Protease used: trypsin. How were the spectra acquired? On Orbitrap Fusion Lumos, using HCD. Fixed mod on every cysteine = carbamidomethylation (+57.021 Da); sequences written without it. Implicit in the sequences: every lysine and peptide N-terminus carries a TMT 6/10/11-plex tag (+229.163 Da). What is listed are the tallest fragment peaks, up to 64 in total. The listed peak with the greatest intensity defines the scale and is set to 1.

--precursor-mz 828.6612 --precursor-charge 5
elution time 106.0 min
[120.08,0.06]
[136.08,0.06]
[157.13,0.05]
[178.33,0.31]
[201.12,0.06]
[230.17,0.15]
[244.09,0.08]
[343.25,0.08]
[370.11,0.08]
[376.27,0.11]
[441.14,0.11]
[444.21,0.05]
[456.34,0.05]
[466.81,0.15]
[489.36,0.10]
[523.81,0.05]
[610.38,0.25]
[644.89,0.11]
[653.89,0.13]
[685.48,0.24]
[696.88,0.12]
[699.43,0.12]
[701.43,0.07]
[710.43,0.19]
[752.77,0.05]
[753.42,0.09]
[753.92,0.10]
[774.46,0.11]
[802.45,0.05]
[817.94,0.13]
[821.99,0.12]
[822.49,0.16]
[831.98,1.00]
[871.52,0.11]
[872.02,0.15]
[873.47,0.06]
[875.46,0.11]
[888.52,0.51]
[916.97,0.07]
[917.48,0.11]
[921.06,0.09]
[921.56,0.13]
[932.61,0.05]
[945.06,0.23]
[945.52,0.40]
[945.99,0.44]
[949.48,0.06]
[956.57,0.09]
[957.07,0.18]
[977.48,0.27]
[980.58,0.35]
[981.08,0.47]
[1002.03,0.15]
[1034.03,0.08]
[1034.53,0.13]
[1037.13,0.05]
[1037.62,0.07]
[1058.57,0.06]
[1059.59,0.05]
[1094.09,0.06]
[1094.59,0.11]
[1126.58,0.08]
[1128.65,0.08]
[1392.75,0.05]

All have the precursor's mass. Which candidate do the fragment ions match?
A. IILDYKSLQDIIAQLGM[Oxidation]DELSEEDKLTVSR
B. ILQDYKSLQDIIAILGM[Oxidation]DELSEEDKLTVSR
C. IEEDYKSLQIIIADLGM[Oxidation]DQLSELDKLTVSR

B.

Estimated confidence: very strong, 99%
Fragment matches: imm Y = 136.08, int. SL = 201.12, intact tag = 230.17, int. QD = 244.09, b1 = 343.25, int. SLQD = 444.21, b2 = 456.34, y6²⁺ = 466.81, b6²⁺ = 610.38, b7-H2O²⁺ = 644.89, b7²⁺ = 653.89, y10²⁺ = 696.88, b4 = 699.43, b8-H2O²⁺ = 701.43, b8²⁺ = 710.43, y11²⁺ = 753.42, y11²⁺ iso1 = 753.92, b9²⁺ = 774.46, y12²⁺ = 817.94, b10²⁺ = 831.98, y13²⁺ = 875.46, b11²⁺ = 888.52, y6 = 932.61, b12²⁺ = 945.06, y15²⁺ = 977.48, b13²⁺ = 980.58, b13²⁺ iso1 = 981.08, y16-CH4SO²⁺ = 1002.03, y16²⁺ = 1034.03, y16²⁺ iso1 = 1034.53, b14²⁺ = 1037.13, b14²⁺ iso1 = 1037.62, y10 = 1392.75